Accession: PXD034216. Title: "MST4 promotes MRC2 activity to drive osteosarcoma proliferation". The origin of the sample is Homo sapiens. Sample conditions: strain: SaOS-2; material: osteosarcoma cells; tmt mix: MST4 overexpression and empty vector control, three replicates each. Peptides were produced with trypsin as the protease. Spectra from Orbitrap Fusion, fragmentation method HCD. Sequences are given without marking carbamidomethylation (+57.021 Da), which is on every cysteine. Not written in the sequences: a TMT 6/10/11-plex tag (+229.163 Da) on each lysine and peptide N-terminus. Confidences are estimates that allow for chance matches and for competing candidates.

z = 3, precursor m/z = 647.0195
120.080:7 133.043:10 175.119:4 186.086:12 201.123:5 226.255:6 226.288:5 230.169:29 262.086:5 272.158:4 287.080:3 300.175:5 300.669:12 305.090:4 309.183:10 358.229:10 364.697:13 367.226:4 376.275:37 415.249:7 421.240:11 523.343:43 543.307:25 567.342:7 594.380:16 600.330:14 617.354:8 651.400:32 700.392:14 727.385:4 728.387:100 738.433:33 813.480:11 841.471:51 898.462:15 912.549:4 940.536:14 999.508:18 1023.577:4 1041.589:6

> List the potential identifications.
QGQGQLVTCSGAFK
How sure: very high

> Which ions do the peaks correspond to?
* 376.275 = y1
* 523.343 = y2
* 594.380 = y3
* 651.400 = y4
* 738.433 = y5
* 898.462 = y6
* 999.508 = y7
* 358.229 = b1
* 415.249 = b2
* 543.307 = b3
* 600.330 = b4
* 728.387 = b5
* 841.471 = b6
* 940.536 = b7
* 1041.589 = b8
* 1023.577 = b8-H2O
* 700.392 = a5
* 813.480 = a6
* 912.549 = a7
* 186.086 = int(GQ)
* 201.123 = int(VT)
* 262.086 = int(TC)
* 287.080 = int(CSG-H2O)
* 305.090 = int(CSG)
* 120.080 = immonium F
* 133.043 = immonium C(cam)
* 230.169 = tag ion

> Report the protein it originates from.
DNA damage-binding protein 1 (DDB1, Q16531), residues 370 to 383.

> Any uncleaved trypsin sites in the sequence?
Zero missed sites.

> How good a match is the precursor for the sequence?
The m/z calculates to 647.0206, so the error is -1.7 ppm.